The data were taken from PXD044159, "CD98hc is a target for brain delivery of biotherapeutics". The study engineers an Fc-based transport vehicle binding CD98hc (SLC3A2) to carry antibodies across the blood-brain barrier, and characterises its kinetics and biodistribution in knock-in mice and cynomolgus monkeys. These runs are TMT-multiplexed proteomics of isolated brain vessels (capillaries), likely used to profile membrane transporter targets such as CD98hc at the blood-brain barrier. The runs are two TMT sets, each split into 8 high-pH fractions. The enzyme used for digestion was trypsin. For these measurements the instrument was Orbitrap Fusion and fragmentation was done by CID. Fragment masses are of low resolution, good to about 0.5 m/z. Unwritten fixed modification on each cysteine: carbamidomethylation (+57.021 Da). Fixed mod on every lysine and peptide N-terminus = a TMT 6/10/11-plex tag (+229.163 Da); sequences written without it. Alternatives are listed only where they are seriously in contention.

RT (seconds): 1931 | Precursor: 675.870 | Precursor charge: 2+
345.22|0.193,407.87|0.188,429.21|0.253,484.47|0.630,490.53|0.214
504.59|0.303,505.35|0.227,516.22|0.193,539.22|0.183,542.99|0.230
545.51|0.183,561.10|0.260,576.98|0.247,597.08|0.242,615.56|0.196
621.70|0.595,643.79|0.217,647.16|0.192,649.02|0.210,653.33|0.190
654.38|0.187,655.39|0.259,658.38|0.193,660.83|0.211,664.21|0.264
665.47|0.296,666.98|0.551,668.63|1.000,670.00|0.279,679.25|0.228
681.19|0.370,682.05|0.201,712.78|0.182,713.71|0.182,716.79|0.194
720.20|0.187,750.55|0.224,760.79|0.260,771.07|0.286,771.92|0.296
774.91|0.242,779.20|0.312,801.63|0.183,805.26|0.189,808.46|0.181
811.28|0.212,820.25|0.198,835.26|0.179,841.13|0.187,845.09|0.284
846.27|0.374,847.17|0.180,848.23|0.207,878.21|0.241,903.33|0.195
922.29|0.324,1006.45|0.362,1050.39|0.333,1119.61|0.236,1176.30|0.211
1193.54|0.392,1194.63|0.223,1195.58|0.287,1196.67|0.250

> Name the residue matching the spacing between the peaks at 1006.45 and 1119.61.
The residue matching the gap of 113.16 is leucine or isoleucine (L/I), residue mass 113.08.

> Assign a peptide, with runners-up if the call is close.
AQSYAQQLGR
Reliability: 0.99

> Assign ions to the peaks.
345.22 y3; 429.21 b2; 516.22 b3; 666.98 p-H2O++; 679.25 b4; 835.26 y7; 878.21 b6; 922.29 y8; 1006.45 b7; 1050.39 y9; 1119.61 b8

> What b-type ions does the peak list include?
b2, b3, b4, b6, b7 and b8.